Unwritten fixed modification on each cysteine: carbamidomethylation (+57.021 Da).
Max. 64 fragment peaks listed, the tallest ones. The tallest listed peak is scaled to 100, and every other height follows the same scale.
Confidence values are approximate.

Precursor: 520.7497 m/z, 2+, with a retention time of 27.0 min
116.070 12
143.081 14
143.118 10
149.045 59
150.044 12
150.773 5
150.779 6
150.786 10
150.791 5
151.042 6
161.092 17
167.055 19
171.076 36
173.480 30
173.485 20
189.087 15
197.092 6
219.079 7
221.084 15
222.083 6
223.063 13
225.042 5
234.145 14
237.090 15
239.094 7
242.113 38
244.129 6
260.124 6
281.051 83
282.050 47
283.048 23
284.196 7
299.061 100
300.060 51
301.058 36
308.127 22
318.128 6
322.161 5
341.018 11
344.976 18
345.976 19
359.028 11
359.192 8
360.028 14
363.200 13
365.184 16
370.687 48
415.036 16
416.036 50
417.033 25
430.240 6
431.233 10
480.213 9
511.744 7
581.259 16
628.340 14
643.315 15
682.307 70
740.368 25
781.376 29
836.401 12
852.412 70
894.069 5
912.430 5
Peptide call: STAVTTDMSK
Reliability: secure
Modified residues: none; Elemental formula: C41H73N11O18S; Calculated mass: 1039.4856 Da; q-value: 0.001; Observed mass: 1039.485 Da; Peptide ends: one end was not made by the enzyme
Fragment annotation:
116.070 12 ?
143.081 14 ?
143.118 10 ?
149.045 59 ?
150.044 12 ?
150.773 5 ?
150.779 6 ?
150.786 10 ?
150.791 5 ?
151.042 6 ?
161.092 17 a2
167.055 19 ?
171.076 36 b2-H2O
173.480 30 ?
173.485 20 ?
189.087 15 b2
197.092 6 ?
219.079 7 ?
221.084 15 ?
222.083 6 ?
223.063 13 ?
225.042 5 ?
234.145 14 y2
237.090 15 ?
239.094 7 ?
242.113 38 b3-H2O
244.129 6 ?
260.124 6 b3
281.051 83 ?
282.050 47 ?
283.048 23 ?
284.196 7 ?
299.061 100 ?
300.060 51 ?
301.058 36 ?
308.127 22 ?
318.128 6 internal TTD
322.161 5 ?
341.018 11 ?
344.976 18 ?
345.976 19 ?
359.028 11 ?
359.192 8 b4
360.028 14 ?
363.200 13 ?
365.184 16 y3
370.687 48 ?
415.036 16 ?
416.036 50 ?
417.033 25 ?
430.240 6 ?
431.233 10 ?
480.213 9 y4
511.744 7 prec-H2O 2+
581.259 16 y5
628.340 14 ?
643.315 15 ?
682.307 70 y6
740.368 25 ?
781.376 29 y7
836.401 12 ?
852.412 70 y8
894.069 5 ?
912.430 5 ?

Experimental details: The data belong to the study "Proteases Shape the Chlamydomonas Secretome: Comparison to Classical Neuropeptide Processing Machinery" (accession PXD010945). Sample: Chlamydomonas reinhardtii. The sample: material: soluble secretome of mating gametes; extract: SDS-PAGE gel slice, tryptic digest. The protease used was trypsin. Mass spectrometer Orbitrap Fusion, fragmentation HCD.